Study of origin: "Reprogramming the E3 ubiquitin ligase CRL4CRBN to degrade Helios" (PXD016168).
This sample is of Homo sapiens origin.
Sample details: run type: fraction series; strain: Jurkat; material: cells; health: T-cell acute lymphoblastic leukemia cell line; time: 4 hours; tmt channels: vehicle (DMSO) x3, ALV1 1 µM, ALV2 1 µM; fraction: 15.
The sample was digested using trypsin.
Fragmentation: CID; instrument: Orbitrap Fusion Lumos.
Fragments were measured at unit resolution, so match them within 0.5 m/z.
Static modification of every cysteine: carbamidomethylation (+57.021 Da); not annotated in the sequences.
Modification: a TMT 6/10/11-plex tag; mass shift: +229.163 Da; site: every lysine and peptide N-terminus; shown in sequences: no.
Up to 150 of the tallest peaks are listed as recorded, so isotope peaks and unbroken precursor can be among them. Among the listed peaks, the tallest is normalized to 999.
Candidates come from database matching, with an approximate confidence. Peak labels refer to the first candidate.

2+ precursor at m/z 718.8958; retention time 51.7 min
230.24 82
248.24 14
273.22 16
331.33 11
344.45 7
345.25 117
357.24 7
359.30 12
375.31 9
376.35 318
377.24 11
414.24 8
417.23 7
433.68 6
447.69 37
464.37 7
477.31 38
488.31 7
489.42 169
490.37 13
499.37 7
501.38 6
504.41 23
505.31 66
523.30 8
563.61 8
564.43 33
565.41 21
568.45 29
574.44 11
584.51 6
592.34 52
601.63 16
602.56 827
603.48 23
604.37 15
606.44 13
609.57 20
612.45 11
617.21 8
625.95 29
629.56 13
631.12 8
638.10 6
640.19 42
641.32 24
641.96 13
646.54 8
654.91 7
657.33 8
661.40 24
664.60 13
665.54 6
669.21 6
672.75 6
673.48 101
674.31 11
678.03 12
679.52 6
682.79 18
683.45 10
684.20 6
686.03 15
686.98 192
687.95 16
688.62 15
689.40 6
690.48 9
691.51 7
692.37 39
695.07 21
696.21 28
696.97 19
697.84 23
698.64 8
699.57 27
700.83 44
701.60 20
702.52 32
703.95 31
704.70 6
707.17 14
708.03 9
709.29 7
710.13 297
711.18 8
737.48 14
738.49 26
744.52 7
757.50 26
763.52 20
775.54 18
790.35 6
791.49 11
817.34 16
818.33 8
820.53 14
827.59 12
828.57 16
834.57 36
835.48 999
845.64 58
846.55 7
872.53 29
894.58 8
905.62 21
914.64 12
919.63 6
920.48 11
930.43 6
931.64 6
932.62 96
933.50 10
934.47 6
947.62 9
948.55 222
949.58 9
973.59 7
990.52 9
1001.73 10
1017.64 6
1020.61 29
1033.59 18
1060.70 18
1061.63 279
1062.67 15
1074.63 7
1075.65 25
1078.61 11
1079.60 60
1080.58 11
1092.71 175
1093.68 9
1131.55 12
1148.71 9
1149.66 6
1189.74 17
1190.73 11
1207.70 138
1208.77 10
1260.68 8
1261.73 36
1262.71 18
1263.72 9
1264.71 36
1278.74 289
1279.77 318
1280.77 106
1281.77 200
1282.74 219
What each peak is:
m/z 835.48: b5
m/z 602.56: y3
m/z 376.35: y1
m/z 710.13: prec-H2O++
m/z 1061.63: b7
m/z 948.55: b6
m/z 1092.71: y7
m/z 489.42: y2
m/z 345.25: b1
m/z 932.62: y6
m/z 505.31: b2
m/z 845.64: y5
m/z 592.34: b3
m/z 692.37: a4
m/z 477.31: a2
m/z 564.43: a3
m/z 702.52: b4-H2O
m/z 699.57: y4-H2O
m/z 1075.65: y7-NH3
m/z 603.48: y3 isotope
m/z 1062.67: b7 isotope
m/z 490.37: y2 isotope
m/z 377.24: y1 isotope
m/z 933.50: y6 isotope
m/z 949.58: b6 isotope
m/z 1093.68: y7 isotope
m/z 846.55: y5 isotope
Candidates, best first:
1. DCSQDLLK, near certain
Formula: C55[13C]8H107N13[15N]2O20S; Protein: Centromere protein F (CENPF, P49454); Location: 568-575; Species: Homo sapiens; Measured neutral mass: 1435.777 Da; Residues whose order the peaks leave open: Q4-D5